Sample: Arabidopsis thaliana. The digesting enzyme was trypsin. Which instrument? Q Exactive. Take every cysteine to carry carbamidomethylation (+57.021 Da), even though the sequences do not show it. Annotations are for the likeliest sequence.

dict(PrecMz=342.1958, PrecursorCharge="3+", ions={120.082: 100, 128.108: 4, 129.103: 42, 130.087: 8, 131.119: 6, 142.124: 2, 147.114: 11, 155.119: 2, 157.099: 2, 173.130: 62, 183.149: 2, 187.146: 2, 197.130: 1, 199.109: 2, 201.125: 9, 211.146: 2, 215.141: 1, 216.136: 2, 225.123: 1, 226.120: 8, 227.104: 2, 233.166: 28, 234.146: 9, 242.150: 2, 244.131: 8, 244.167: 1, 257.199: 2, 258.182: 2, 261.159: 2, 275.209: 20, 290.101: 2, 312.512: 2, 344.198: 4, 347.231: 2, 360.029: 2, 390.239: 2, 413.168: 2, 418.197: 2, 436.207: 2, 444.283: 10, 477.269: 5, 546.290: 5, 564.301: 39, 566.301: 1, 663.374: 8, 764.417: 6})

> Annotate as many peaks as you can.
147.114 = y1, 275.209 = y2, 390.239 = y3, 477.269 = y4, 564.301 = y5, 663.374 = y6, 764.417 = y7, 261.159 = b2, 129.103 = y1-H2O, 130.087 = y1-NH3, 257.199 = y2-H2O, 258.182 = y2-NH3, 546.290 = y5-H2O, 344.198 = b3-H2O, 233.166 = a2, 173.130 = TV-CO internal, 187.146 = IT-CO internal, 197.130 = IT-H2O internal, 201.125 = TV internal, 215.141 = IT internal, 216.136 = DK-CO internal, 244.131 = DK internal, 290.101 = SSD internal, 418.197 = SSDK internal, 120.082 = Imm-F

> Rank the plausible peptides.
{"FITVSSDKK": "99%"}

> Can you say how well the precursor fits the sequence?
Error +5.4 ppm vs. calculated m/z 342.1940.